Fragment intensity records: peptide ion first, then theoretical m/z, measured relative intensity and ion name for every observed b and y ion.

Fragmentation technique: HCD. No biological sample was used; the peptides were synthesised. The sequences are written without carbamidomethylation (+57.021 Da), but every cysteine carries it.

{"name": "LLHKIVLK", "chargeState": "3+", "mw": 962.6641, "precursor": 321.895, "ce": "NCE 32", "data": [[147.113,1.00,"y1"],[227.175,0.07,"b2"],[246.668,0.03,"b4++"],[260.197,0.54,"y2"],[359.265,0.34,"y3"],[364.234,0.13,"b3"],[369.255,0.66,"y6++"],[425.797,0.04,"y7++"],[472.349,0.22,"y4"],[492.329,0.37,"b4"],[600.444,0.33,"y5"],[605.413,0.07,"b5"],[704.482,0.05,"b6"],[737.503,0.08,"y6"]]}

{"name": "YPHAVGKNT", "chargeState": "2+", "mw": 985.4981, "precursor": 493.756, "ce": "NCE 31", "data": [[120.066,0.24,"y1"],[234.108,0.08,"y2"],[235.113,0.05,"b4++"],[261.123,0.09,"b2"],[295.169,0.04,"y6++"],[362.203,0.02,"y3"],[363.698,1.00,"y7++"],[398.182,0.07,"b3"],[412.225,0.22,"y8++"],[419.225,0.05,"y4"],[434.227,0.07,"b8++"],[469.219,0.05,"b4"],[518.293,0.09,"y5"],[568.288,0.05,"b5"],[589.330,0.12,"y6"],[726.389,0.12,"y7"],[753.404,0.09,"b7"]]}

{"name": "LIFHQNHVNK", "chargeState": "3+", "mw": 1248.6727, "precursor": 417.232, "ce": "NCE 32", "data": [[147.113,0.23,"y1"],[227.175,0.19,"b2"],[249.145,0.03,"y4++"],[261.156,0.75,"y2"],[360.224,0.19,"y3"],[370.196,0.03,"y6++"],[438.725,1.00,"y7++"],[445.735,0.03,"b7++"],[497.283,0.14,"y4"],[511.303,0.01,"b4"],[512.260,0.53,"y8++"],[568.802,0.12,"y9++"],[611.326,0.16,"y5"],[639.361,0.01,"b5"],[739.385,0.32,"y6"],[753.404,0.02,"b6"],[876.443,0.14,"y7"],[1023.512,0.02,"y8"]]}

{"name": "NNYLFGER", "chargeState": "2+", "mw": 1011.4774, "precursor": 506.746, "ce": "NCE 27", "data": [[175.119,0.07,"y1"],[229.093,0.52,"b2"],[304.162,0.02,"y2"],[361.183,0.35,"y3"],[392.156,0.36,"b3"],[392.703,0.01,"y6++"],[505.241,0.04,"b4"],[508.251,1.00,"y4"],[621.336,0.83,"y5"],[784.399,0.62,"y6"],[898.442,0.05,"y7"]]}

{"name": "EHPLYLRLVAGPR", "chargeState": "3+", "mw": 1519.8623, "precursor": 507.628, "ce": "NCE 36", "data": [[175.119,0.02,"y1"],[267.109,0.16,"b2"],[329.193,0.02,"y3"],[400.230,0.03,"y4"],[441.288,0.02,"y8++"],[499.299,0.02,"y5"],[522.819,0.07,"y9++"],[579.361,0.08,"y10++"],[612.383,0.04,"y6"],[627.888,1.00,"y11++"]]}